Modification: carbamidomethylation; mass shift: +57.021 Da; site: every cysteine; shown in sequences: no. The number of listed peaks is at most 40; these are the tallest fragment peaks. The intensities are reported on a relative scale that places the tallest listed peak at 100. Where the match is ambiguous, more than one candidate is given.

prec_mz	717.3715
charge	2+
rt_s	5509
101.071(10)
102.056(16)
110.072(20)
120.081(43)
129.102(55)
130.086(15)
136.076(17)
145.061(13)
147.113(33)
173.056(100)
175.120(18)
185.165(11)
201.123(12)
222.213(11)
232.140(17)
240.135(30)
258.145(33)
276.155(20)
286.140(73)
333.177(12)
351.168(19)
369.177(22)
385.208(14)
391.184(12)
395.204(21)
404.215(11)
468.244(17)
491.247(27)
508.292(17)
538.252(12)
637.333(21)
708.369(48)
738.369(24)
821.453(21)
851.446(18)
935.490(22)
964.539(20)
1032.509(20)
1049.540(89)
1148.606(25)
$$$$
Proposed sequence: (+43.01)-ELVNNLAEIYGR
Certainty: high, 99%
Calculated mass: 1432.7310 Da | Share of listed intensity explained: 56% | Backbone bonds with an ion: 11 of 11 | Protein match: EH domain-containing protein 3 (EHD3, Q9NZN3) | Taxon: Homo sapiens | Precursor neutral mass: 1432.728 Da | Order not shown by the fragments: none
Annotated peaks:
175.12  y1
232.14  y2
395.20  y3
508.29  y4
637.33  y5
708.37  y6
821.45  y7
935.49  y8
1049.54  y9
1148.61  y10
173.06  b1
286.14  b2
385.21  b3
1032.51  y9-17
145.06  a1
258.15  a2
102.06  imm E
136.08  imm Y

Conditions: Taxon: Homo sapiens. Experimental condition: material: liver tissue; method: LC-MS/MS, Q Exactive HF. Cleavage enzyme: trypsin. Fragmentation used: HCD.